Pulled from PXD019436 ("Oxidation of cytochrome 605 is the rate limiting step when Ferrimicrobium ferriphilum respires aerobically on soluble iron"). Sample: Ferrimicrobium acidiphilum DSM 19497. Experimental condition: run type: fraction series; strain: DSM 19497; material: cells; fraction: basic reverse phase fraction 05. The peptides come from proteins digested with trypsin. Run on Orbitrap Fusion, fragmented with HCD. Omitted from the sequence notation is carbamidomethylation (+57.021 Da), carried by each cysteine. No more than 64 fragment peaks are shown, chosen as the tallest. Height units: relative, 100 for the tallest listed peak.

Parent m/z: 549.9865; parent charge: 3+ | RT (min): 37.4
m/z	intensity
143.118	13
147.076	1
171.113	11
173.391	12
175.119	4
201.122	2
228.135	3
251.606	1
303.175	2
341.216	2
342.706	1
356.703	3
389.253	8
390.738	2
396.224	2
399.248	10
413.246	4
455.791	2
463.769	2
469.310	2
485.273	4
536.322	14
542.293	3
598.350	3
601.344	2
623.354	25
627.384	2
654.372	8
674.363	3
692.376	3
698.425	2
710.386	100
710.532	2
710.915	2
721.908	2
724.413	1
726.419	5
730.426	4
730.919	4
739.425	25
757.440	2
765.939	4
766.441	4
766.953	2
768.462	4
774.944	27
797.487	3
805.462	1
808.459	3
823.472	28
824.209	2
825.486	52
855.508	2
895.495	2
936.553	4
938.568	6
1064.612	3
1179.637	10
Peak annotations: {"y1 +R": 175.119, "y3 +TI": 389.253, "y4 +F": 536.322, "y5 +S": 623.354, "y6 +S": 710.386, "y7 +L": 823.472, "y8 +L": 936.553, "y9 +Q": 1064.612, "y10 +D": 1179.637, "y11++ +K": 654.372, "y12++ +L": 710.915, "y13++ +G": 739.425, "y14++ +A": 774.944, "b2 +VA": 171.113, "b3 +G": 228.135, "b4 +L": 341.216, "b5 +K": 469.310, "b7++ +DQ": 356.703, "b8 +L": 825.486, "b8++": 413.246, "b9 +L": 938.568, "y5-H2O++": 303.175, "y6-H2O": 692.376, "y7-H2O": 805.462, "y13-H2O++": 730.426, "y13-NH3++": 730.919, "y14-H2O++": 765.939, "b8-NH3": 808.459, "a2": 143.118, "a8": 797.487, "internal-LS": 201.122, "internal-LKDQ": 485.273, "y14-H2O++ M+1": 766.441}
Best match: VAGLKDQLLSSFTIR
Match confidence: confident, 99%
Not ruled out: n/a
PTMs: none | Elemental formula: C74H126N20O22 | Calculated monoisotopic mass: 1646.9356 Da | Share of listed intensity explained: 85% | Cleavages seen: 13 of 14 | Protein match: Polyphosphate kinase (ppk, A0A0D8FYC9) | Location: 70-84 | Organism: Ferrimicrobium acidiphilum